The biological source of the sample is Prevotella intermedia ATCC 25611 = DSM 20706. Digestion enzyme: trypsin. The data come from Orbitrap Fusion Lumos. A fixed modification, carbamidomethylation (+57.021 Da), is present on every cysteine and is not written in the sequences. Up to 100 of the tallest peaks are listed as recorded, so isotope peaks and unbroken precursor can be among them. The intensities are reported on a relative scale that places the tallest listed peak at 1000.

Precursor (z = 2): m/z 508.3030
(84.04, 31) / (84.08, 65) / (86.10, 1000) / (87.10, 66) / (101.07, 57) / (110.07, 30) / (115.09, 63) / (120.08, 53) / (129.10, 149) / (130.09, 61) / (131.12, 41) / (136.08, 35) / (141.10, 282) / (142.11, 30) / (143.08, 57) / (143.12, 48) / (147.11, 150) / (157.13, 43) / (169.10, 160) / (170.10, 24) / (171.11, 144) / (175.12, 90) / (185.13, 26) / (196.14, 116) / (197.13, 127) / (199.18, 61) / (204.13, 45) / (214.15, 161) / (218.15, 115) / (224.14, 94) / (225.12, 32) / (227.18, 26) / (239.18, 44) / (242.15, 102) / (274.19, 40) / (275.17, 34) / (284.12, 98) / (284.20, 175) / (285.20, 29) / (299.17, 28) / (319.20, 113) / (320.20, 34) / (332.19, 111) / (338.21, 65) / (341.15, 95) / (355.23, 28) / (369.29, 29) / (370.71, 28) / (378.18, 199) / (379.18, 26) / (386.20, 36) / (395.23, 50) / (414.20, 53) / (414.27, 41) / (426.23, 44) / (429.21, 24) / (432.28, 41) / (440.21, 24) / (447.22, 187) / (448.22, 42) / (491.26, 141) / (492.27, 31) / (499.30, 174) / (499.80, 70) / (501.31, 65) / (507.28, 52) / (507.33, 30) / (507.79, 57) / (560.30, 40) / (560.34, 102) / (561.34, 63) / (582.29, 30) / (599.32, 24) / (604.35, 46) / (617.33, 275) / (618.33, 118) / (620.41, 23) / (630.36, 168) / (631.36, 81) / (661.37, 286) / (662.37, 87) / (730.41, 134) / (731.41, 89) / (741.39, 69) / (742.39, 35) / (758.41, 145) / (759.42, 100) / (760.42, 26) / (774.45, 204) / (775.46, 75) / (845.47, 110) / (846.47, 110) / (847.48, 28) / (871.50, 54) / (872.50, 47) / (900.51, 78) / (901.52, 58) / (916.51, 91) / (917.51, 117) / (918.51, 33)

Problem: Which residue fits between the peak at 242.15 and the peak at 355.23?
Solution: gap=113.08; residue=leucine or isoleucine (L/I); residue mass=113.08

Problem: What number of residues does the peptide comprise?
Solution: Residues: 9.

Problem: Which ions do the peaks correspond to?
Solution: 147.11 -> y1; 218.15 -> y2; 378.18 -> y3; 491.26 -> y4; 604.35 -> y5; 661.37 -> y6; 774.45 -> y7; 242.15 -> b2; 355.23 -> b3; 129.10 -> y1-H2O; 130.09 -> y1-NH3; 224.14 -> b2-H2O; 225.12 -> b2-NH3; 338.21 -> b3-NH3; 395.23 -> b4-NH3; 620.41 -> b6-H2O; 101.07 -> a1; 214.15 -> a2; 499.30 -> prec-H2O++; 284.20 -> int(LLG); 84.04 -> Q-NH3 immonium; 84.08 -> K-NH3 immonium; 86.10 -> L/I immonium; 87.10 -> L/I immonium iso1; 285.20 -> int(LLG) iso1; 379.18 -> y3 iso1; 492.27 -> y4 iso1; 499.80 -> prec-H2O++ iso1; 662.37 -> y6 iso1; 775.46 -> y7 iso1

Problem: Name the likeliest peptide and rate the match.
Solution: QLLGLICAK
ID confidence: high
Competing matches: n/a